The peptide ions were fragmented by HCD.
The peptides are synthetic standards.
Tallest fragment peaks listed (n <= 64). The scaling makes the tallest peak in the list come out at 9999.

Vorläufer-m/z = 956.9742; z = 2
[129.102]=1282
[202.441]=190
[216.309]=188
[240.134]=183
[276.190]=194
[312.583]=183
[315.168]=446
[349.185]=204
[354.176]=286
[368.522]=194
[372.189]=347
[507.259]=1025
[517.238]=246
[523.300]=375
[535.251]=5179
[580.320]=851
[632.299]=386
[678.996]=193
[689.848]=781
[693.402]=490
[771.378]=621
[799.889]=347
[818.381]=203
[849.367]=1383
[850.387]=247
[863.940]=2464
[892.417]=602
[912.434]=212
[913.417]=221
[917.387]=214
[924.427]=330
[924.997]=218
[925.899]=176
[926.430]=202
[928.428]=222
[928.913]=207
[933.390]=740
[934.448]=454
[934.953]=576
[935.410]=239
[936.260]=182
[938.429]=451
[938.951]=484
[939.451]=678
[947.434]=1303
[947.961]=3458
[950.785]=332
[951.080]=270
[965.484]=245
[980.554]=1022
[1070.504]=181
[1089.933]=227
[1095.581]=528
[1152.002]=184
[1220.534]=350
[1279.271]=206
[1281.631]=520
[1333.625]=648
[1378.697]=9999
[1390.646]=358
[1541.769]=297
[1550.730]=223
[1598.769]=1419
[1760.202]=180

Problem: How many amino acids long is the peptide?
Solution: 19 residues in total.

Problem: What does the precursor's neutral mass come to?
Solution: 1911.934 Da, calculated as (m/z − 1.00728) × 2.

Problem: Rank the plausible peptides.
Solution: GEKGYPGEDSTVLGPPGPR
ID confidence: almost certain

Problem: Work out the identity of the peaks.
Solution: b3 = 315.168, internal-KGY = 349.185, b4-18 = 354.176, b4 = 372.189, a5 = 507.259, b5-18 = 517.238, y5 = 523.300, b5 = 535.251, y6 = 580.320, b6 = 632.299, y14^2 = 689.848, y7 = 693.402, y15^2 = 771.378, y16^2 = 799.889, b8 = 818.381, y17^2 = 863.940, b9 = 933.390, p-18^2 = 947.961, y10 = 980.554, y11 = 1095.581, b12 = 1220.534, y13 = 1281.631, b13 = 1333.625, y14 = 1378.697, b14 = 1390.646, y15 = 1541.769, y16 = 1598.769

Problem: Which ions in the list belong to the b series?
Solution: b3, b4, b5, b6, b8, b9, b12, b13 and b14.

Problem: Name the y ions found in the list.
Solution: y5, y6, y7, y10, y11, y13, y14, y15, y16 and y17.

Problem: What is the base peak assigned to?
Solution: For m/z 1378.697, the assignment is y14: the last 14 residues (PGEDSTVLGPPGPR), charge 1+.